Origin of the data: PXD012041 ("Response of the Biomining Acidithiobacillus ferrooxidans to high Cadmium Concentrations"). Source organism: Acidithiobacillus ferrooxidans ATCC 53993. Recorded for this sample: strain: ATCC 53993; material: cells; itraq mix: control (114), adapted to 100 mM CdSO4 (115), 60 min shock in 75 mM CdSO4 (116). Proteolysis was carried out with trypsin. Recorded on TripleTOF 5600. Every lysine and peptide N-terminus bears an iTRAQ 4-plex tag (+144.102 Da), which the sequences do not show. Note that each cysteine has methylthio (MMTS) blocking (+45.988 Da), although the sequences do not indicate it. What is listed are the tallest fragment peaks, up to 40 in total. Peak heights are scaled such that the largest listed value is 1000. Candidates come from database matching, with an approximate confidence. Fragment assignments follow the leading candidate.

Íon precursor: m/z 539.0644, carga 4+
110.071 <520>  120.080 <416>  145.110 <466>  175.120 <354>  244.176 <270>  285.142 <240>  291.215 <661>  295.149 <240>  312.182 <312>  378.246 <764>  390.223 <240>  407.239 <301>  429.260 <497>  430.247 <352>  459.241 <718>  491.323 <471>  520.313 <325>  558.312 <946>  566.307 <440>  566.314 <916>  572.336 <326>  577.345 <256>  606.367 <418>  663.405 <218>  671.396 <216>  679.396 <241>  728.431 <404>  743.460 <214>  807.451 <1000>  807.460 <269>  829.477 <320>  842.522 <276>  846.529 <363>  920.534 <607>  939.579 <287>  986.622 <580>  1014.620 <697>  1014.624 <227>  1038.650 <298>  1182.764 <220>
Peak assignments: 110.071 imm(H) | 120.080 imm(F) | 145.110 whole tag | 175.120 y1 | 244.176 b1 | 295.149 y2-NH3 | 312.182 y2 | 407.239 b2 | 459.241 y3 | 558.312 y4 | 577.345 b4 | 671.396 y5 | 728.431 y6 | 829.477 y7 | 846.529 b6 | 986.622 a8 | 1014.620 b8
Leading candidate: VYIGLRPAPVNTGIVFHR 0.99
Elemental formula: C98[13C]3H161N28[15N]O23; Calculated mass: 2152.2391 Da; Mass error: -4.9 ppm; Intensity explained: 44%; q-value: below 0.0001; Organism: Acidithiobacillus ferrooxidans; Residues the ladder does not order: I3-G4, L5-R6, P7-A8, P9-N11